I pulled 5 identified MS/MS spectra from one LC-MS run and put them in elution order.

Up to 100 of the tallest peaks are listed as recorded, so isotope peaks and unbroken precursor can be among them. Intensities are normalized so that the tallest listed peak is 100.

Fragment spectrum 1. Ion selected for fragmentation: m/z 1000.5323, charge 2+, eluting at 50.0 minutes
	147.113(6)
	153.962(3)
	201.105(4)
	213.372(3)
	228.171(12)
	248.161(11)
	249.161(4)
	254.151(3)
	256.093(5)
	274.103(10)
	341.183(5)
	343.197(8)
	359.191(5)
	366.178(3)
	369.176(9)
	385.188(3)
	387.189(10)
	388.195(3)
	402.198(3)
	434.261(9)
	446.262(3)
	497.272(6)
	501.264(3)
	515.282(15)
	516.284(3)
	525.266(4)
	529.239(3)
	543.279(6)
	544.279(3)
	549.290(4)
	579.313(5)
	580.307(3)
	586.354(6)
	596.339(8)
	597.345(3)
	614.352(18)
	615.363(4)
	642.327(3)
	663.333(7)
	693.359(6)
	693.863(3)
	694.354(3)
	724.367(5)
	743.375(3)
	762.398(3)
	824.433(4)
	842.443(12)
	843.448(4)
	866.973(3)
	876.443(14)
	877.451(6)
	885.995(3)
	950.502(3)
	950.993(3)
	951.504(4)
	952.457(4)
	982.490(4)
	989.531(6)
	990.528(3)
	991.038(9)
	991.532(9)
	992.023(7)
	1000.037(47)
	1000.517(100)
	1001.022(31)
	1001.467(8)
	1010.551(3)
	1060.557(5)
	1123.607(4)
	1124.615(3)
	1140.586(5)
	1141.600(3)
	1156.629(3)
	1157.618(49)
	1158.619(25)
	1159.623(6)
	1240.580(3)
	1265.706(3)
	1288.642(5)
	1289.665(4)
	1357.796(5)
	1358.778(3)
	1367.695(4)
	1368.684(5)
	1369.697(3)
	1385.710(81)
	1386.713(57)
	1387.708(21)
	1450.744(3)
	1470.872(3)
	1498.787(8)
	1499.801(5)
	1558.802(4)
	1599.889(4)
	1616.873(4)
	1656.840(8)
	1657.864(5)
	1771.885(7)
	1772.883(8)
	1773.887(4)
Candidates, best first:
* VKN(deam)GTLPMPAINVNDSVTK via the M+1 peak | 0.90
Bonds covered: 16 of 18
Measured neutral mass: 1999.050 Da (M+1 peak)
Assigned peaks: 147.113: y1 | 228.171: b2 | 248.161: y2 | 256.093: internal-N(deam)GT-H2O | 274.103: internal-N(deam)GT | 343.197: b3 | 387.189: internal-N(deam)GTL | 388.195: internal-N(deam)GTL M+1 | 402.198: internal-KN(deam)GT | 434.261: y4 | 501.264: b5 | 549.290: y5 | 579.313: y11^2 | 586.354: a6 | 596.339: b6-H2O | 597.345: b6-H2O M+1 | 614.352: b6 | 663.333: y6 | 693.359: y13^2 | 693.863: y13^2 M+1 | 762.398: y7 | 824.433: b8-H2O | 842.443: b8 | 843.448: b8 M+1 | 876.443: y8 | 877.451: y8 M+1 | 950.502: y18^2 | 989.531: y9 | 990.528: y9 M+1 | 991.038: prec-H2O^2 | 991.532: prec-H2O^2 M+1 | 1000.037: prec^2 | 1010.551: b10 | 1060.557: y10 | 1123.607: b11 | 1124.615: b11 M+1 | 1140.586: y11-NH3 | 1157.618: y11 | 1158.619: y11 M+1 | 1159.623: y11 M+2 | 1288.642: y12 | 1367.695: y13-H2O | 1368.684: y13-NH3 | 1369.697: y13-NH3 M+1 | 1385.710: y13 | 1386.713: y13 M+1 | 1387.708: y13 M+2 | 1498.787: y14 | 1499.801: y14 M+1 | 1656.840: y16 | 1771.885: y17 | 1772.883: y17 M+1 | 1773.887: y17 M+2

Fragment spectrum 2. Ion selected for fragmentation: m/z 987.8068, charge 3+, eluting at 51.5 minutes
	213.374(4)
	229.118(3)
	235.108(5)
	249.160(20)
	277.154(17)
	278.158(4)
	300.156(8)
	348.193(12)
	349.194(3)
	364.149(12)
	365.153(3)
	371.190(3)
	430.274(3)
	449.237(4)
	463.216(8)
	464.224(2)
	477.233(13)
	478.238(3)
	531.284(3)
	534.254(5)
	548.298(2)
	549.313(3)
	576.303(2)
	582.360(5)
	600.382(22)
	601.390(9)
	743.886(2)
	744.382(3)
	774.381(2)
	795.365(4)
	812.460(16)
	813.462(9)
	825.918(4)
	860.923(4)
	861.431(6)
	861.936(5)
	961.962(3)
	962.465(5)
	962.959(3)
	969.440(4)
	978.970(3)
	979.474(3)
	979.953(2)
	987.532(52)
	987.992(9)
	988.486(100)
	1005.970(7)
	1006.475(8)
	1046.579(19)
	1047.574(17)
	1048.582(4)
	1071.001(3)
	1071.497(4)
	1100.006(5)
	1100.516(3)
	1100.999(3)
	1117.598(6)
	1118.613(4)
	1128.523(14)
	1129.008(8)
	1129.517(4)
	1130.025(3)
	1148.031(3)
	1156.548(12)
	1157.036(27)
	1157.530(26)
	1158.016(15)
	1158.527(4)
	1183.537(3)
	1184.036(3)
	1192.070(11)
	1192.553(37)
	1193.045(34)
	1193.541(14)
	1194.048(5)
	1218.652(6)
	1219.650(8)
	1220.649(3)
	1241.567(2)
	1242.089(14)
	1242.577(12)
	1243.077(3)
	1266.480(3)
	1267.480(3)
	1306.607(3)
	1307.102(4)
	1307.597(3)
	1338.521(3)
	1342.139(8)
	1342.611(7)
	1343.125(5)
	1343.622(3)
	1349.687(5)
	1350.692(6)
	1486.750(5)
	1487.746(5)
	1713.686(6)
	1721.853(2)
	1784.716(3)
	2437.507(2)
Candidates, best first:
* IYAEVAGGGMSSDAYHMTAPHPDGIGVVR via the M+3 peak | 0.99
Bonds covered: 16 of 28
Measured neutral mass: 2960.399 Da (M+3 peak)
Assigned peaks: 249.160: a2 | 277.154: b2 | 278.158: b2 M+1 | 300.156: internal-AEV | 348.193: b3 | 349.194: b3 M+1 | 364.149: internal-YAE | 365.153: internal-YAE M+1 | 371.190: internal-AEVA | 430.274: y4 | 449.237: a4 | 463.216: internal-YAEV | 464.224: internal-YAEV M+1 | 477.233: b4 | 478.238: b4 M+1 | 576.303: b5 | 600.382: y6 | 601.390: y6 M+1 | 743.886: y14^2 | 744.382: y14^2 M+1 | 812.460: y8 | 813.462: y8 M+1 | 860.923: y16^2 | 861.431: y16^2 M+1 | 861.936: y16^2 M+2 | 961.962: y18^2 | 962.465: y18^2 M+1 | 962.959: y18^2 M+2 | 1046.579: y10 | 1047.574: y10 M+1 | 1048.582: y10 M+2 | 1071.001: y20^2 | 1071.497: y20^2 M+1 | 1117.598: y11 | 1148.031: y23-NH3^2 | 1156.548: y23^2 | 1183.537: y24-NH3^2 | 1184.036: y24-NH3^2 M+1 | 1192.070: y24^2 | 1218.652: y12 | 1219.650: y12 M+1 | 1220.649: y12 M+2 | 1241.567: y25^2 | 1349.687: y13 | 1350.692: y13 M+1 | 1486.750: y14 | 1487.746: y14 M+1

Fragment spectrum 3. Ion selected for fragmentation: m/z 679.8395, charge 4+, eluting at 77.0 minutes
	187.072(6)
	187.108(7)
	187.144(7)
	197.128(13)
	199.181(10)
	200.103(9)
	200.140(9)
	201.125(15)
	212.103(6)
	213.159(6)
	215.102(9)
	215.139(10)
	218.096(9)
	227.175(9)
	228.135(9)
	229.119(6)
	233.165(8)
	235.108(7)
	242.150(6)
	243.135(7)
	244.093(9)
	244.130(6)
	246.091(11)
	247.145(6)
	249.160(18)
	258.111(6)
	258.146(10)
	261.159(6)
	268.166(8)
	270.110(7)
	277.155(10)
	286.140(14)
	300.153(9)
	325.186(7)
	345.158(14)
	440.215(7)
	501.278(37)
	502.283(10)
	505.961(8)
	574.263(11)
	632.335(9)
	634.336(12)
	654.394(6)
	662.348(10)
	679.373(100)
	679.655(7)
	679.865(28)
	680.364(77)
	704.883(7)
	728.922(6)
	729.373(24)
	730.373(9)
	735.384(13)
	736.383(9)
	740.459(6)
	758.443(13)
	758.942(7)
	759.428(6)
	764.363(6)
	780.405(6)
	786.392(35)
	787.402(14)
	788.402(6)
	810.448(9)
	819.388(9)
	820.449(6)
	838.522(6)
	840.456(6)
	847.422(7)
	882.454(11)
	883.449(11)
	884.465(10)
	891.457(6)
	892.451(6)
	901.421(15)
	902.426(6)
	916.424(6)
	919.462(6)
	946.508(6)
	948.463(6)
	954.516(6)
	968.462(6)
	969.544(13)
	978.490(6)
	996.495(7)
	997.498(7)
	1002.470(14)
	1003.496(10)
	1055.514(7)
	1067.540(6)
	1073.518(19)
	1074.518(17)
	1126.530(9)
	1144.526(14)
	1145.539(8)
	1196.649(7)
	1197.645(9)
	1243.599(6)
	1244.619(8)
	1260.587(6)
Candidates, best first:
* NMVTGAAQMDGAILVVAATDGPMPQTR via the M+1 peak | 0.98
Bonds covered: 13 of 26
Measured neutral mass: 2715.329 Da (M+1 peak)
Assigned peaks: 200.103: internal-GAA | 218.096: a2 | 242.150: internal-GAI | 244.093: internal-DGA | 244.130: internal-AAT | 246.091: b2 | 258.146: internal-VTG | 270.110: internal-DGP | 345.158: b3 | 501.278: y4 | 502.283: y4 M+1 | 574.263: b6 | 729.373: y6 | 730.373: y6 M+1 | 786.392: y7 | 787.402: y7 M+1 | 788.402: y7 M+2 | 820.449: y16^2 | 840.456: y17-NH3^2 | 901.421: y8 | 902.426: y8 M+1 | 1002.470: y9 | 1055.514: y10-H2O | 1073.518: y10 | 1074.518: y10 M+1 | 1126.530: y11-H2O | 1144.526: y11 | 1145.539: y11 M+1 | 1243.599: y12 | 1260.587: b13

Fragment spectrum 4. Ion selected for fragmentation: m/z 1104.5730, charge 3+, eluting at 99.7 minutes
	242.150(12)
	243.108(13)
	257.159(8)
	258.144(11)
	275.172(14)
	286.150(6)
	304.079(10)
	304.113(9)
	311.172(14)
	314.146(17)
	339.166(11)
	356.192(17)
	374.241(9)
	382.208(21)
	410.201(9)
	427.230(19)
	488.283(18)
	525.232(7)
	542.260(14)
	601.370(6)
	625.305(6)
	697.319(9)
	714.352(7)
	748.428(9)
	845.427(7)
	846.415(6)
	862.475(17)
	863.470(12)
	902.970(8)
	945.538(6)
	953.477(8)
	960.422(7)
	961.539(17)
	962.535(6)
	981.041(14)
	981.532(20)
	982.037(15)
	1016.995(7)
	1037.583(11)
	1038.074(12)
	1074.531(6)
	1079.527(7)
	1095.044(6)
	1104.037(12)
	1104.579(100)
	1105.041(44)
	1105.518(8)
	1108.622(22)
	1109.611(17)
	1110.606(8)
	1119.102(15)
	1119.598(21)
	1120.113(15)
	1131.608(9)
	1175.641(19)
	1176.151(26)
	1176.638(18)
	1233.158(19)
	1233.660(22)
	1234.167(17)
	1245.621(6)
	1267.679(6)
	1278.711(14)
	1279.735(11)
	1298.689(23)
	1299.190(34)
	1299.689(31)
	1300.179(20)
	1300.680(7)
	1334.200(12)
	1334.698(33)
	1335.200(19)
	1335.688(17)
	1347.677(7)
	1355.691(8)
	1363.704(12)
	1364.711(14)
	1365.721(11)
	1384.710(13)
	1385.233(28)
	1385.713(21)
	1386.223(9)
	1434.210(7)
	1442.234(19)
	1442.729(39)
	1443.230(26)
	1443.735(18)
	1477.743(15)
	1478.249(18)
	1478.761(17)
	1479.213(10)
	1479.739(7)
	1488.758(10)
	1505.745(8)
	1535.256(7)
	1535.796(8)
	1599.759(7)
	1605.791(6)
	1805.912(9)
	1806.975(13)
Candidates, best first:
* LGANADTAMDLYLRPETAQGIFVNFLNVQK via the M+2 peak | 0.99
Bonds covered: 21 of 29
Measured neutral mass: 3310.697 Da (M+2 peak)
Assigned peaks: 242.150: b3 | 243.108: internal-GAN | 257.159: y2-H2O | 258.144: y2-NH3 | 275.172: y2 | 314.146: internal-GANA | 339.166: b4-NH3 | 356.192: b4 | 374.241: y3 | 410.201: b5-NH3 | 427.230: b5 | 488.283: y4 | 525.232: b6-NH3 | 542.260: b6 | 601.370: y5 | 625.305: b7-H2O | 697.319: b8-NH3 | 714.352: b8 | 748.428: y6 | 862.475: y7 | 902.970: y16^2 | 960.422: b10 | 961.539: y8 | 962.535: y8 M+1 | 981.041: y17^2 | 1037.583: y18^2 | 1108.622: y9 | 1119.102: y19^2 | 1119.598: y19^2 M+1 | 1175.641: y20^2 | 1176.151: y20^2 M+1 | 1233.158: y21^2 | 1233.660: y21^2 M+1 | 1234.167: y21^2 M+2 | 1278.711: y11 | 1298.689: y22^2 | 1299.190: y22^2 M+1 | 1299.689: y22^2 M+2 | 1334.200: y23^2 | 1334.698: y23^2 M+1 | 1335.200: y23^2 M+2 | 1384.710: y24^2 | 1442.234: y25^2 | 1442.729: y25^2 M+1 | 1443.230: y25^2 M+2 | 1443.735: y25^2 M+3 | 1477.743: y26^2 | 1478.249: y26^2 M+1 | 1478.761: y26^2 M+2 | 1505.745: b14

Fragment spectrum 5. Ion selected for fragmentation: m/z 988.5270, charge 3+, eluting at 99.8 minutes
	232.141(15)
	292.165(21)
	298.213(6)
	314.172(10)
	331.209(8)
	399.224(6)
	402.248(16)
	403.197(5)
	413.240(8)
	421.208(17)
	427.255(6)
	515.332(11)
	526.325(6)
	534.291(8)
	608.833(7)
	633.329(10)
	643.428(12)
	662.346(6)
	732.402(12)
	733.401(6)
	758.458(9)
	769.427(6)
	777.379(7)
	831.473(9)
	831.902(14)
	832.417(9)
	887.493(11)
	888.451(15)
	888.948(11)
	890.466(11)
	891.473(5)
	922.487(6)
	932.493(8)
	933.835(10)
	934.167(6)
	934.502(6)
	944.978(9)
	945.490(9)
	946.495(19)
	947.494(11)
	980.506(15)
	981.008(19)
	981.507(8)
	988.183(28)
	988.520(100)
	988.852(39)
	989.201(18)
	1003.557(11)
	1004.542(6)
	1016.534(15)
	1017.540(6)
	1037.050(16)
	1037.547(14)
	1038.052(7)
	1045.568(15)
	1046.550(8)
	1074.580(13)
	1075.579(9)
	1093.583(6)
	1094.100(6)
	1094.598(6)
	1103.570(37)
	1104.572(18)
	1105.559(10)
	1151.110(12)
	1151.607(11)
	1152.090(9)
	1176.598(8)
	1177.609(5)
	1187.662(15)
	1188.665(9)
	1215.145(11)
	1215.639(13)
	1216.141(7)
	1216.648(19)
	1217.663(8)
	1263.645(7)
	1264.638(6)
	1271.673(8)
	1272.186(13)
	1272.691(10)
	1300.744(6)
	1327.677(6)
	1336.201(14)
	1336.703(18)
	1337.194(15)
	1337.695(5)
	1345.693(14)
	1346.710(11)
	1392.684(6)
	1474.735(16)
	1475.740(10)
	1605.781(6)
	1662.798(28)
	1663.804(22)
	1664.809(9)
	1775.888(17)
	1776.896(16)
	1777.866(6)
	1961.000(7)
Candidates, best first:
* YKELQDIIAILGMEELSEEDKLAVGR via the M+1 peak | 0.99
Bonds covered: 24 of 25
Measured neutral mass: 2962.559 Da (M+1 peak)
Assigned peaks: 232.141: y2 | 292.165: b2 | 298.213: internal-IIA | 331.209: y3 | 402.248: y4 | 403.197: b3-H2O | 413.240: internal-DIIA | 421.208: b3 | 515.332: y5 | 534.291: b4 | 608.833: y11^2 | 643.428: y6 | 662.346: b5 | 758.458: y7 | 777.379: b6 | 831.902: y15^2 | 887.493: y8 | 888.451: y16^2 | 888.948: y16^2 M+1 | 890.466: b7 | 891.473: b7 M+1 | 933.835: y25^3 | 934.167: y25^3 M+1 | 934.502: y25^3 M+2 | 944.978: y17^2 | 980.506: y18^2 | 981.008: y18^2 M+1 | 981.507: y18^2 M+2 | 988.183: prec^3 | 988.520: prec^3 M+1 | 988.852: prec^3 M+2 | 1003.557: b8 | 1016.534: y9 | 1017.540: y9 M+1 | 1037.050: y19^2 | 1037.547: y19^2 M+1 | 1038.052: y19^2 M+2 | 1074.580: b9 | 1075.579: b9 M+1 | 1093.583: y20^2 | 1103.570: y10 | 1104.572: y10 M+1 | 1151.110: y21^2 | 1151.607: y21^2 M+1 | 1187.662: b10 | 1188.665: b10 M+1 | 1215.145: y22^2 | 1215.639: y22^2 M+1 | 1216.141: y22^2 M+2 | 1216.648: y11 | 1271.673: y23^2 | 1272.186: y23^2 M+1 | 1272.691: y23^2 M+2 | 1300.744: b11 | 1327.677: y12-H2O | 1336.201: y24^2 | 1336.703: y24^2 M+1 | 1337.194: y24^2 M+2 | 1337.695: y24^2 M+3 | 1345.693: y12 | 1474.735: y13 | 1475.740: y13 M+1 | 1605.781: y14 | 1662.798: y15 | 1663.804: y15 M+1 | 1664.809: y15 M+2 | 1775.888: y16 | 1776.896: y16 M+1

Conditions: The sample under study is from Maribacter sp. MAR_2009_72. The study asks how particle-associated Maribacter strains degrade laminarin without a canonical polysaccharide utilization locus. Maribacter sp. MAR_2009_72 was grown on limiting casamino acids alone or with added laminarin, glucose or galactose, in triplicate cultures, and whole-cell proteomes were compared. Recorded for this sample: strain: MAR_2009_72 (DSM 29384); material: cells; medium: HaHa_100V with 0.3 g/L casamino acids; treatment: galactose; dose: 2 g/L; time: harvest at OD600 0.25. The protease here was trypsin. Mass spectrometer: Q Exactive HF. Fragmentation method: HCD.